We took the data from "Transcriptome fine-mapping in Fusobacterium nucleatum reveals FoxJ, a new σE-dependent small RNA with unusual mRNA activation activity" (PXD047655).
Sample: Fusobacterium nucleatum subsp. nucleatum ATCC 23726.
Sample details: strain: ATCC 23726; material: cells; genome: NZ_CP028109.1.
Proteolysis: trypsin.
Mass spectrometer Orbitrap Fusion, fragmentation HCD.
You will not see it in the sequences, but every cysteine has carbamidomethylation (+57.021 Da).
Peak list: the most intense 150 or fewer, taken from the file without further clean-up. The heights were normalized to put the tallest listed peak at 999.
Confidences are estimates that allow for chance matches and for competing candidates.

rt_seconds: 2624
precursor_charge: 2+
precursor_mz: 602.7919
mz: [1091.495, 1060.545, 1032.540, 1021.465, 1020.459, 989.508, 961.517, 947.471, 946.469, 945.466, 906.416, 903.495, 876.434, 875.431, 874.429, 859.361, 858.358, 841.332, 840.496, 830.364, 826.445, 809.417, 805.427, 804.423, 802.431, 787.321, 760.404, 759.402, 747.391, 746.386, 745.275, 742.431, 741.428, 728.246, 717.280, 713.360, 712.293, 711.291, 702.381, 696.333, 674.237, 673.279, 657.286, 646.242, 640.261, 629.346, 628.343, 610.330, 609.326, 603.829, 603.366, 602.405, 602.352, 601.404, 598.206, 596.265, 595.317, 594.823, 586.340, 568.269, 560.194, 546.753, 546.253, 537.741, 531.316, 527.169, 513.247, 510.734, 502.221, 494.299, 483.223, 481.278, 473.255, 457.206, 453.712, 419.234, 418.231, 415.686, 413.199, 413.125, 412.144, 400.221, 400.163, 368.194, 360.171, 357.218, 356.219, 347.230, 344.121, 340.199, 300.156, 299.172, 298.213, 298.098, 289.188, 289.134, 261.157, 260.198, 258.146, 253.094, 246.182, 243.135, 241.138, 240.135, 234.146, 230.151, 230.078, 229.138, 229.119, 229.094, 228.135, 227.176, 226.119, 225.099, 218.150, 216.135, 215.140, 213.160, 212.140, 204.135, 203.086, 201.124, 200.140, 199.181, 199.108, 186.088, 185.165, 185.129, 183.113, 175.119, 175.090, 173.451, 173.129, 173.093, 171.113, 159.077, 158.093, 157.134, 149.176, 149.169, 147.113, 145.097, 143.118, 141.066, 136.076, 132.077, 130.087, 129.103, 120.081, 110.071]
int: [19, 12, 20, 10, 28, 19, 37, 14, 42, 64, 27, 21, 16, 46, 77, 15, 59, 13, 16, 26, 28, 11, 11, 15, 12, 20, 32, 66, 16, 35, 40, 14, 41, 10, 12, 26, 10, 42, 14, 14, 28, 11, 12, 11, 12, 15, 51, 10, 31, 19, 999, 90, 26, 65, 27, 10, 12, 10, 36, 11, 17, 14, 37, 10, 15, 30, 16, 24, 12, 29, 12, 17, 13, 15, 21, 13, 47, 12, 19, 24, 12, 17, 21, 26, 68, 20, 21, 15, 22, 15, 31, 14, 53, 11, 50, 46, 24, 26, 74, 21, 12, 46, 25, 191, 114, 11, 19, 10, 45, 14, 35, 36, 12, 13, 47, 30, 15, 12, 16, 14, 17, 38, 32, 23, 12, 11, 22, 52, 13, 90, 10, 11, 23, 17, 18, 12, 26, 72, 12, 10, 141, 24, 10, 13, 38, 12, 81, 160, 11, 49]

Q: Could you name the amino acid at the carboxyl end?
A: Lysine, K.

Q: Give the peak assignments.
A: 147.113 is y1, 234.146 is y2, 347.230 is y3, 494.299 is y4, 609.326 is y5, 746.386 is y6, 906.416 is y7, 453.712 is y7 2+, 1020.459 is y8, 510.734 is y8 2+, 1091.495 is y9, 546.253 is y9 2+, 185.129 is b2, 299.172 is b3, 596.265 is b5, 711.291 is b6, 858.358 is b7, 129.103 is y1-H2O, 130.087 is y1-NH3, 216.135 is y2-H2O, 502.221 is y8-NH3 2+, 537.741 is y9-NH3 2+, 841.332 is b7-NH3, 157.134 is a2, 568.269 is a5, 830.364 is a7, 400.163 is internal HDF, 412.144 is internal NCH, 413.125 is internal CHD, 513.247 is internal HDFI, 527.169 is internal NCHD, 560.194 is internal CHDF, 110.071 is imm H, 120.081 is imm F, 546.753 is y9 2+ iso1, 610.330 is y5 iso1, 712.293 is b6 iso1, 747.391 is y6 iso1, 859.361 is b7 iso1, 1021.465 is y8 iso1

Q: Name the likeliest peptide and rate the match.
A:
* IANCHDFISK: secure

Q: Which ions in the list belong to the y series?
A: y1, y2, y3, y4, y5, y6, y7, y8 and y9.

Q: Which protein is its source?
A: ABC transporter, ATP-binding protein (HMPREF0397_0258, D5RAM3), residues 443 to 452.

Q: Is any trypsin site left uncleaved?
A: Count: 0.

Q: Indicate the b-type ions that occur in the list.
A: b2, b3, b5, b6 and b7.